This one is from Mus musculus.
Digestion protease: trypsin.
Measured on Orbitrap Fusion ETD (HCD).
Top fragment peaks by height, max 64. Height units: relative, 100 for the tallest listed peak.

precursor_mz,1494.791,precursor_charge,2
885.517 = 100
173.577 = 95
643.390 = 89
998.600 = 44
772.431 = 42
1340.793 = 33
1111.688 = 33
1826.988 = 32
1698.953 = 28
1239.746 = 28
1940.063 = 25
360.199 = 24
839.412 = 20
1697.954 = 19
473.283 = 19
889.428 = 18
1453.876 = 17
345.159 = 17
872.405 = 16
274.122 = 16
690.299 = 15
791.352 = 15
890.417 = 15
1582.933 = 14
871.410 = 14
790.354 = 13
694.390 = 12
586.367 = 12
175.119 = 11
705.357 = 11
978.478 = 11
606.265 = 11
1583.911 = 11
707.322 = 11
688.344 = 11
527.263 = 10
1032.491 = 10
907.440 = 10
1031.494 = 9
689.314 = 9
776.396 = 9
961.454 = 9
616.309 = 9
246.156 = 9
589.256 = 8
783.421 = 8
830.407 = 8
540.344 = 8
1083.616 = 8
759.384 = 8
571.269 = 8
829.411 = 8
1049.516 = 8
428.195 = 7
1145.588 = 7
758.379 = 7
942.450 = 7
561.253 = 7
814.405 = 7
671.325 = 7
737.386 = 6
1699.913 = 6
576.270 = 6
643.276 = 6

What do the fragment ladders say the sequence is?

The precursor m/z of 1494.791 at charge 2+ translates to a neutral mass of 2987.567 Da.

y series, read from the C-terminus, beginning at water plus a proton (19.018):
y1 175.119: +156.101 = R
y2 246.156: +71.037 = A
y3 360.199: +114.043 = N
y4 473.283: +113.084 = L/I
y5 586.367: +113.084 = L/I
y6 643.390: +57.023 = G
y7 772.431: +129.041 = E
y8 885.517: +113.086 = L/I
y9 998.600: +113.083 = L/I
y10 1111.688: +113.088 = L/I
y11 1239.746: +128.058 = Q
y12 1340.793: +101.047 = T
y13 1453.876: +113.083 = L/I
y14 1582.933: +129.057 = E
y15 1697.954: +115.021 = D
y16 1826.988: +129.034 = E
y17 1940.063: +113.075 = L/I
The gap from the last y ion to the whole peptide (MH+) is 1048.51, which corresponds to an unresolved gap

b series, read from the N-terminus, starting from a proton (1.007):
b ion 274.122: +273.115 = a gap that may be S + W (this step gives no order)
b ion 345.159: +71.037 = A
b ion 606.265: +261.106 = a gap that may be F + N (this step gives no order)
b ion 707.322: +101.057 = T
b ion 907.440: +200.118 = a gap that may be L/I + S, or T + V (this step gives no order)
b ion 978.478: +71.038 = A
b ion 1049.516: +71.038 = A

Sequence with mass gaps: [273.115 Da]A[261.106 Da]T[200.118 Da]AALEDELTQLLLEGLLNAR. I and L are not distinguished.

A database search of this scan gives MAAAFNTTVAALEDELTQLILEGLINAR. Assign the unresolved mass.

MAA weighs 273.115, for the gap of 273.115.
FN weighs 261.111, for the gap of 261.106.
TV weighs 200.116, for the gap of 200.118.
Total: 2987.564 Da calculated, 2987.567 Da from the precursor.

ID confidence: 99%
Peak identities:
175.12	y1
246.16	y2
360.20	y3
473.28	y4
586.37	y5
643.39	y6
772.43	y7
885.52	y8
998.60	y9
1111.69	y10
1239.75	y11
1340.79	y12
1453.88	y13
1582.93	y14
1697.95	y15
1826.99	y16
1940.06	y17
274.12	b3
345.16	b4
606.27	b6
707.32	b7
907.44	b9
978.48	b10
1049.52	b11
689.31	b7-18
690.30	b7-17
790.35	b8-18
889.43	b9-18
890.42	b9-17
961.45	b10-17
1031.49	b11-18
1032.49	b11-17
1698.95	y15 13C